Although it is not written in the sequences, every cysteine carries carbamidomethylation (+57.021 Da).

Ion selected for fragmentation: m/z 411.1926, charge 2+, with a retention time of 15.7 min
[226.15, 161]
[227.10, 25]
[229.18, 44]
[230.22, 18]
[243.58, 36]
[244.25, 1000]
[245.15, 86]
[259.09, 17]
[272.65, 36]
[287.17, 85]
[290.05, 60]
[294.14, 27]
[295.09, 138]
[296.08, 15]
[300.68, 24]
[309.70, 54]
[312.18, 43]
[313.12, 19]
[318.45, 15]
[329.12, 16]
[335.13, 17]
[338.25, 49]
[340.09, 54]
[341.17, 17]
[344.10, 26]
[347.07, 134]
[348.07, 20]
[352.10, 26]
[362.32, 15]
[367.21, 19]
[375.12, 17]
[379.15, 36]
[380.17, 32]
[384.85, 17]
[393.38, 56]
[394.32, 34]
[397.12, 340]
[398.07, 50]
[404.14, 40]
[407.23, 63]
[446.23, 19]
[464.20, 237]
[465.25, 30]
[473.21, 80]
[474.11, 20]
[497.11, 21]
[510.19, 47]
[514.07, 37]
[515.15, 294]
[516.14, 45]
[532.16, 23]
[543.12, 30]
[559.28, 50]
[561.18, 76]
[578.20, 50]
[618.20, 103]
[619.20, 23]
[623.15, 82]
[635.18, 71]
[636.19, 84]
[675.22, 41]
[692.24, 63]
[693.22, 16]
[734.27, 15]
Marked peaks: 407.23 is y3, 464.20 is y4, 692.24 is y7, 347.07 is y7(2+), 618.20 is y6-17, 340.09 is b4-18, 397.12 is b5-18, 226.15 is b3-18 or y2-18, 244.25 is y2 or b3, 465.25 is y4 isotope, 619.20 is y6-17 isotope, 693.22 is y7 isotope
Candidates, best first:
- EGGNGYPK: 99%
Modifications: none | Chemical formula: C35H52N10O13 | Mass error: -1.1 ppm | Intensity explained: 49% | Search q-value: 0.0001 | Neutral mass: 820.371 Da

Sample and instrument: Sample from Bacillus subtilis subsp. subtilis NCIB 3610 = ATCC 6051 = DSM 10. The protein sample was treated with trypsin for digestion. Precursors were fragmented using HCD. The fragment scans are low resolution (about ±0.5 m/z).